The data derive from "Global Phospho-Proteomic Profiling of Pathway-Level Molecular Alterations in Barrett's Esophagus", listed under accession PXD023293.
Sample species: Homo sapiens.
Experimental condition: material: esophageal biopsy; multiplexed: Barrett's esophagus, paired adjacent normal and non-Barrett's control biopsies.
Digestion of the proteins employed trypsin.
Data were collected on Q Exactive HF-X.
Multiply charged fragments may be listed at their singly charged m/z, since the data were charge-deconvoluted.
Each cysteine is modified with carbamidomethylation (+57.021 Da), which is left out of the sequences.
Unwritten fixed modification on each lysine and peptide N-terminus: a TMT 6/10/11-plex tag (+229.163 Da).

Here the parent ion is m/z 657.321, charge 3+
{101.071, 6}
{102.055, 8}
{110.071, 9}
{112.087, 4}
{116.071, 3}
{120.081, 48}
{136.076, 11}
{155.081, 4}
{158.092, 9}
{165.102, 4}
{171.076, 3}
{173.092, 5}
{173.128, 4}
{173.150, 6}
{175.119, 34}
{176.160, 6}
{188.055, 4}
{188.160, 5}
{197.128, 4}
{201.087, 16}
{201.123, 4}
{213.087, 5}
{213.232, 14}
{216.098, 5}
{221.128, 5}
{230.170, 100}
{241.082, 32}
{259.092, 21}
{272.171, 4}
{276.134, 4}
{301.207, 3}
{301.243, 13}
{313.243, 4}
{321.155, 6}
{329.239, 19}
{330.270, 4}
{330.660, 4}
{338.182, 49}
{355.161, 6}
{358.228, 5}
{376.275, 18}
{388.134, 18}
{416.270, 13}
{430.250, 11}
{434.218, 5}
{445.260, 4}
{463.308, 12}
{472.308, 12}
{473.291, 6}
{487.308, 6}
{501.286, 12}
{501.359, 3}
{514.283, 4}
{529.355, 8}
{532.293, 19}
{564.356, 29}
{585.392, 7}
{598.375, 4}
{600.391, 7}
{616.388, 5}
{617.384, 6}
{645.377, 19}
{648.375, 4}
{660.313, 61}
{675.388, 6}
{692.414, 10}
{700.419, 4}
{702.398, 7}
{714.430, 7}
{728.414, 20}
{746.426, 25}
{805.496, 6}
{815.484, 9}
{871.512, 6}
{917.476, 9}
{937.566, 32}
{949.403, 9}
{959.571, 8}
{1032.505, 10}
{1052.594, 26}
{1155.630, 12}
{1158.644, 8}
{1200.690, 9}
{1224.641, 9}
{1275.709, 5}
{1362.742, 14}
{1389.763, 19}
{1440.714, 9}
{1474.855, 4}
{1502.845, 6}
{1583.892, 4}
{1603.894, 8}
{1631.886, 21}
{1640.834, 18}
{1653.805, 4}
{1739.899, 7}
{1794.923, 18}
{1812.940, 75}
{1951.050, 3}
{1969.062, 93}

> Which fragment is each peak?
Imm-Q 101.071, Imm-E 102.055, Imm-R-NH3 112.087, Imm-F 120.081, y1-NH3+ 158.092, y1+ 175.119, cleaved tag 230.170, y5++ 330.660, PEQ internal 355.161, b1+ 358.228, y3+ 434.218, b2+ 445.260, b3-H2O+ 514.283, b3+ 532.293, a4+ 617.384, b4+ 645.377, y5+ 660.313, b5-H2O+ 728.414, b5+ 746.426, y8+ 949.403

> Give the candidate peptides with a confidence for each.
QSSLTFQSSDPEQMR
Confidence: 99%